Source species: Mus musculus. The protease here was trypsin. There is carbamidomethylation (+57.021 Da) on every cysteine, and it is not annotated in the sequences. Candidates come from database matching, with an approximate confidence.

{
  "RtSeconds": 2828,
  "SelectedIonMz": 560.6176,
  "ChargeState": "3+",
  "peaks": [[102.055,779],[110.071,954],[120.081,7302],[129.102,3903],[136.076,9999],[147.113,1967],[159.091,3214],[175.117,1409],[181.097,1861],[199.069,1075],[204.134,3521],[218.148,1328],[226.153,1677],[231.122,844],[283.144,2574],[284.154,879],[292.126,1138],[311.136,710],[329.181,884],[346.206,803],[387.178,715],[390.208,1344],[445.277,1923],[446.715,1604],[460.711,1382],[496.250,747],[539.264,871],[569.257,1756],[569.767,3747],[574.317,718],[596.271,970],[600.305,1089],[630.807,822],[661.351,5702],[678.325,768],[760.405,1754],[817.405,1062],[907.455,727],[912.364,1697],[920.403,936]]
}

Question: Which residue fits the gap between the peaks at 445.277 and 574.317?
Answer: The gap comes to 129.040. The residue that fits is glutamate (E), residue mass 129.043.

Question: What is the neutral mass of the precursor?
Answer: 1678.831 Da, obtained as 3 × (m/z − 1.00728).

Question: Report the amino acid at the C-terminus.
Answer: K, that is, lysine.

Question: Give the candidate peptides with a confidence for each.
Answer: YQKHESFVSEVQAK
Probability correct: 99%

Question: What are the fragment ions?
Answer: 102.055 = E immonium | 110.071 = H immonium | 120.081 = F immonium | 129.102 = y1-H2O+ | 136.076 = Y immonium | 147.113 = y1+ | 218.148 = y2+ | 292.126 = b2+ | 329.181 = y3-NH3+ | 346.206 = y3+ | 387.178 = b6++ | 445.277 = y4+ | 460.711 = b7++ | 539.264 = b4-H2O+ | 574.317 = y5+ | 630.807 = y11++ | 661.351 = y6+ | 760.405 = y7+ | 920.403 = b7+